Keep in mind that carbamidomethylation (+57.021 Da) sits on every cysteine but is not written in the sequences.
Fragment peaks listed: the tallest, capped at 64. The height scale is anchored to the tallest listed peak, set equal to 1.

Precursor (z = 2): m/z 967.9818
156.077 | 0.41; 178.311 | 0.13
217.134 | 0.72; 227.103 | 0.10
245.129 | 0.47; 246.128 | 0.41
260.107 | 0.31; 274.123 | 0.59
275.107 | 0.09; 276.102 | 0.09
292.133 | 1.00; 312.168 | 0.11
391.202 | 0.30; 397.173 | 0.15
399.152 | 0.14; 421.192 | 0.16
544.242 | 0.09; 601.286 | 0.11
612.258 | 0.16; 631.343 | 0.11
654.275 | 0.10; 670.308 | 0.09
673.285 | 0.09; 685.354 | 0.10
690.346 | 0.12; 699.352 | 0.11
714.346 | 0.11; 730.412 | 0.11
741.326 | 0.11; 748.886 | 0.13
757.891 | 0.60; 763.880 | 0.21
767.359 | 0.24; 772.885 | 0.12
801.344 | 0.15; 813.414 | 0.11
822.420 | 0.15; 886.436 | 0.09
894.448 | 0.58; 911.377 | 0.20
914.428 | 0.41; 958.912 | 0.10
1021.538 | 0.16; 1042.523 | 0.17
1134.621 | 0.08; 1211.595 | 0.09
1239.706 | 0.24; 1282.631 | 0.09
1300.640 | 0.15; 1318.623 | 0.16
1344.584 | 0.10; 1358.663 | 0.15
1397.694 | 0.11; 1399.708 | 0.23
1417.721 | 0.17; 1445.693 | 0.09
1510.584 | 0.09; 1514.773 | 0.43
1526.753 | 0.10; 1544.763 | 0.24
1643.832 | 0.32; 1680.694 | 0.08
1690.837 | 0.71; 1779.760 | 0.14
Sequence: FPPSDEQLKSGTASVVCL
Estimated confidence: secure
Competing matches: none in contention
Mods: only the fixed ones | Monoisotopic mass: 1933.9455 Da | Explained intensity: 57% | Bonds covered: 11 of 17 | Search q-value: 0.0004 | Termini: one end was not made by the enzyme | Stretches of unproven order: P3-D5, S10-A13, C17-L18
Annotated peaks: {"a2+": 217.134, "b2+": 245.129, "internal-VC": 260.107, "y2-H2O+": 274.123, "y2+": 292.133, "y3+": 391.202, "internal-PPSD": 397.173, "b5+": 544.242, "internal-PPSDEQ": 654.275, "internal-PSDEQL": 670.308, "b6+": 673.285, "b14-H2O++": 714.346, "b15-H2O++": 763.880, "b15++": 772.885, "b7+": 801.344, "b16-H2O++": 813.414, "b16++": 822.420, "a8+": 886.436, "y17++": 894.448, "b8+": 914.428, "y10+": 1021.538, "b9+": 1042.523, "y11+": 1134.621, "b13+": 1358.663, "b14+": 1445.693, "b15-H2O+": 1526.753, "b15+": 1544.763, "b16+": 1643.832, "y16+": 1690.837}

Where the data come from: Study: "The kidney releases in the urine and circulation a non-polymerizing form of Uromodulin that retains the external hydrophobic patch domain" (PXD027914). The biological material was derived from Homo sapiens. The sample: method: Orbitrap Fusion Lumos, chymotrypsin digest, EThcD. Protease: chymotrypsin. Fragmentation was carried out by HCD.